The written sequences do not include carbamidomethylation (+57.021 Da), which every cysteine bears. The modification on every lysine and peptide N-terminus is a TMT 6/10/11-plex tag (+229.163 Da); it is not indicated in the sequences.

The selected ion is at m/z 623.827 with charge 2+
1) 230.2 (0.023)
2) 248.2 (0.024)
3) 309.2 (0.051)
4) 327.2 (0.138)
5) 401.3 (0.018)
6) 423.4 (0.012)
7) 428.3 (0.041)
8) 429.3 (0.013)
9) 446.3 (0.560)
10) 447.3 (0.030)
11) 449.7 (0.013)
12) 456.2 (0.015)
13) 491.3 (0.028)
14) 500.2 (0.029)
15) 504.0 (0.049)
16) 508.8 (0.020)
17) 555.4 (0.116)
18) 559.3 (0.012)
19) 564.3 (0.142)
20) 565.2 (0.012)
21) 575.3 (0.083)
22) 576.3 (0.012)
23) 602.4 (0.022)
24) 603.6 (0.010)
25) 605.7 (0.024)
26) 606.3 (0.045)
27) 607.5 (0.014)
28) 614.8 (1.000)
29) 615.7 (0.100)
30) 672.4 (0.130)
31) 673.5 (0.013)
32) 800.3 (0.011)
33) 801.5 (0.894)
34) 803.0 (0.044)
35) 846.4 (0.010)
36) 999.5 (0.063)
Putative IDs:
1. GNTGLEPTQT, 0.99
Modifications: only the fixed ones
Chemical formula: C49[13C]4H88N13[15N]O20
From protein: 60S acidic ribosomal protein P0 (PAPYR_723, A0ABQ8UW67)
Location: 129-138
Species: Paratrimastix pyriformis
Specificity: one end was not made by the enzyme
Annotated peaks:
m/z 230.2: y2-H2O
m/z 248.2: y2
m/z 401.3: b2
m/z 428.3: y4-H2O
m/z 429.3: y4-H2O isotope
m/z 446.3: y4
m/z 447.3: y4 isotope
m/z 559.3: b4
m/z 575.3: y5
m/z 576.3: y5 isotope
m/z 614.8: prec-H2O 2+
m/z 672.4: b5
m/z 673.5: b5 isotope
m/z 801.5: b6
m/z 999.5: b8

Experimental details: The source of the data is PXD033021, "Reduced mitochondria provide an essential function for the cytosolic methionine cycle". The origin of the sample is Paratrimastix pyriformis. Proteolytic enzyme: trypsin. The instrument in this experiment was Orbitrap Fusion; ions were fragmented by CID. Low-resolution MS/MS; allow 0.5 m/z on fragment masses.